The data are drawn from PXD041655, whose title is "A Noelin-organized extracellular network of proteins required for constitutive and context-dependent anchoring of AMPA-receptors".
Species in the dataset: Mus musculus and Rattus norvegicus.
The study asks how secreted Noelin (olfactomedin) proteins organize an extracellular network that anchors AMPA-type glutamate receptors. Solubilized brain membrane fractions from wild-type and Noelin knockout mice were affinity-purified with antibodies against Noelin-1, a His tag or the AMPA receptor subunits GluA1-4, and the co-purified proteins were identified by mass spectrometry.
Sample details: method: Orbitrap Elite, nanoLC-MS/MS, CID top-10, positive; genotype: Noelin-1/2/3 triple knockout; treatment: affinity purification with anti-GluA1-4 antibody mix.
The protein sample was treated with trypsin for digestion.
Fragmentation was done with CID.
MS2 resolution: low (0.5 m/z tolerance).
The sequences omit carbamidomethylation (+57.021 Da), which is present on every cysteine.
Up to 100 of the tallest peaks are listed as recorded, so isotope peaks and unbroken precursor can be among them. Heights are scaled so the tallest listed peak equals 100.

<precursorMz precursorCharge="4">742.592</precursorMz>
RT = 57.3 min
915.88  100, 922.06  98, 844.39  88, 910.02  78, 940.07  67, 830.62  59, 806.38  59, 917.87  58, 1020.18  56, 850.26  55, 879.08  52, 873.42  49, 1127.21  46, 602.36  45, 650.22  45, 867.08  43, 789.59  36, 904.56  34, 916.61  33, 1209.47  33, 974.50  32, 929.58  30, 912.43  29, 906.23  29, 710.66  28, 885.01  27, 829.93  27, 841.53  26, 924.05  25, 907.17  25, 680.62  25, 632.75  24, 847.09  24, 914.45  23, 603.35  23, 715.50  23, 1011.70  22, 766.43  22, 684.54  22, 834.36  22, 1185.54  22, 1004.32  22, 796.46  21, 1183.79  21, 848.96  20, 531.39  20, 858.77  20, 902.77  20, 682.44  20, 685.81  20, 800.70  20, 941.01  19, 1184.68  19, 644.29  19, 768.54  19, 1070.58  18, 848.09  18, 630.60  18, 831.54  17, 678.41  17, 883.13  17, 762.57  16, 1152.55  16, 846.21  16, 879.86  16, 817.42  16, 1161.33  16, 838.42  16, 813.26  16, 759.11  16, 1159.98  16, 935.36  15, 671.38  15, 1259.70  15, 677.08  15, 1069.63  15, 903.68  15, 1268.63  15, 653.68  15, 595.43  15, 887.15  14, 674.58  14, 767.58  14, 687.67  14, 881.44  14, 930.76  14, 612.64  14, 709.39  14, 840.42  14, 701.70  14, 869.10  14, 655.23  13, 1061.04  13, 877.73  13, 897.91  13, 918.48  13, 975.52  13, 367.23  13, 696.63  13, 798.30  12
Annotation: 531.39 [y5], 602.36 [y6 +A], 715.50 [y7 +L], 830.62 [y8 +D], 929.58 [y9 +V], 829.93 [b13++], 940.07 [b15++ +GY], 1020.18 [b16++ +C], 1069.63 [b17++ +V], 1127.21 [b18++ +D], 1183.79 [b19++ +L], 789.59 [b19+++], 603.35 [y6 iso1], 831.54 [y8 iso1], 930.76 [y9 iso1]
Likeliest peptide: [Formyl]-KNHEMLEGNERYEGYCVDLAAEIAK
Certainty: 0.35
Other candidates: K[Formyl]NHEMLEGNERYEGYCVDLAAEIAK [0.35]
These differ only in where the modification sits.
Precursor neutral mass: 2966.339 Da